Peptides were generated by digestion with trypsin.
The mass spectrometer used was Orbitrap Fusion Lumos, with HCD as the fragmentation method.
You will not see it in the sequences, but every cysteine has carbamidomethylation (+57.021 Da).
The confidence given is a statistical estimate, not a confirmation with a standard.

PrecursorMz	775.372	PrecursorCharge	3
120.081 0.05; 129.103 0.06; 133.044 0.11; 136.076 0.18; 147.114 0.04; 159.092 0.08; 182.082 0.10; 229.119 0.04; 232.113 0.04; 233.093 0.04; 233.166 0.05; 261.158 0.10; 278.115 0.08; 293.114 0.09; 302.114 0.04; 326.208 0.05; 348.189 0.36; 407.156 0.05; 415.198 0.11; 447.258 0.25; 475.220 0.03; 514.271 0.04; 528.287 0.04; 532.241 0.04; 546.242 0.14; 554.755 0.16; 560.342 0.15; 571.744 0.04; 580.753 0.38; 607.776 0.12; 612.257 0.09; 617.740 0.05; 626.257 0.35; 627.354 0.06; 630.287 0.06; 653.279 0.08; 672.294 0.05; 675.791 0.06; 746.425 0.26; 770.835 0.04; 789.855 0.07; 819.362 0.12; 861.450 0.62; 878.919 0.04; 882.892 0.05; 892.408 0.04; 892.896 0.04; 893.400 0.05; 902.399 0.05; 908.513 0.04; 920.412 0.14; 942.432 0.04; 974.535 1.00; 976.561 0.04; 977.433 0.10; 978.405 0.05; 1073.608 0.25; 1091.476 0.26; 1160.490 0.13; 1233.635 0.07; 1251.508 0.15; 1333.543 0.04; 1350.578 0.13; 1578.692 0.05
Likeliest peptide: IFNHCFTGNCVIDWLVSNK (99%)
PTMs: only the fixed ones
Formula: C104H154N28O29S2
Bond coverage: 14 of 18
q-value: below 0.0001
Measured neutral mass: 2323.094 Da
Residues the ladder does not order: I1-F2, N3-C5, S17-N18
Peaks accounted for:
imm. F: 120.081
y1-H2O: 129.103
imm. C(cam): 133.044
y1: 147.114
imm. W: 159.092
internal ID: 229.119
a2: 233.166
b2: 261.158
internal DW: 302.114
y3: 348.189
internal IDW: 415.198
y4: 447.258
internal VIDW: 514.271
internal IDWL: 528.287
b9^2: 546.242
y5: 560.342
b10-NH3^2: 617.740
b10^2: 626.257
b5: 672.294
b11^2: 675.791
y6: 746.425
b13^2: 789.855
b6: 819.362
y7: 861.450
b14^2: 882.892
b7-H2O: 902.399
b7: 920.412
y8: 974.535
b8: 977.433
y9: 1073.608
b9: 1091.476
y10: 1233.635
b10: 1251.508
b11-NH3: 1333.543
b11: 1350.578
b13: 1578.692